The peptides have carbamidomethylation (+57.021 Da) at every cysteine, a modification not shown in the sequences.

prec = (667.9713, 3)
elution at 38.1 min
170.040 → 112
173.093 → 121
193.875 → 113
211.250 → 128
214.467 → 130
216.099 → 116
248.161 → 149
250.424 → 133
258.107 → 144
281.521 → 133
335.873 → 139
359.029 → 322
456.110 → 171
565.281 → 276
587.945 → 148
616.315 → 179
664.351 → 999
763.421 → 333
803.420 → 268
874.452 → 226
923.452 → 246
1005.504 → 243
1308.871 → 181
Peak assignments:
- 664.35: y(6)
- 763.42: y(7)
- 565.28: y(5)
- 923.45: y(8)
- 248.16: y(2)
- 216.10: internal-SQ
Call: KEDESSQSSTCVVDTTTK
How sure: fairly high
Modified residues: only the fixed ones
Intensity explained: 42%
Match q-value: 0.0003

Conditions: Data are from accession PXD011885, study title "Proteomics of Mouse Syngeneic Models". The sample was prepared from Mus musculus. Lysis in 100 mM sodium carbonate; 20,000 g pellet as membrane fraction solubilised in RIPA; FASP digestion with trypsin/LysC; nano-LC C18 EASY-Spray column on Q Exactive, label-free (LFQ). The sample: strain: 4T1; tumor type: breast cancer; extract: membrane-enriched fraction. Digestion protease: trypsin. Instrument used: Q Exactive. Fragmentation used: HCD.